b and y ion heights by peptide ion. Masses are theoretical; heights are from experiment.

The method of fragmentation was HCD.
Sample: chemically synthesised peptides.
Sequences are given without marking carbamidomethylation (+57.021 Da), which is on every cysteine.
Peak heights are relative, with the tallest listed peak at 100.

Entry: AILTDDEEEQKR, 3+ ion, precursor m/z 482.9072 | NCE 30
175.119	19	y1
185.128	26	b2
298.213	2	b3
303.214	6	y2
409.704	7	y6^2
431.272	8	y3
467.217	17	y7^2
524.731	36	y8^2
560.315	13	y4
575.255	85	y9^2
631.797	100	y10^2
688.339	3	y11^2
689.358	15	y5
818.400	13	y6
933.427	12	y7
1048.454	24	y8
1149.502	8	y9

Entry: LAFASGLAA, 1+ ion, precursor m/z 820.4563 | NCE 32
161.092	12	y2
185.128	39	b2
274.176	5	y3
331.198	3	y4
332.197	77	b3
403.234	34	b4
418.230	9	y5
489.267	6	y6
490.266	9	b5
547.287	100	b6
636.335	4	y7
660.372	33	b7
731.409	11	b8

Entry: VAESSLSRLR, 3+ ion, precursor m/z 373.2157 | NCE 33
171.113	10	b2
175.119	36	y1
266.172	2	y4^2
288.203	7	y2
322.714	5	y5^2
366.230	6	y6^2
409.746	49	y7^2
474.267	51	y8^2
509.786	100	y9^2
531.336	4	y4
818.484	6	y7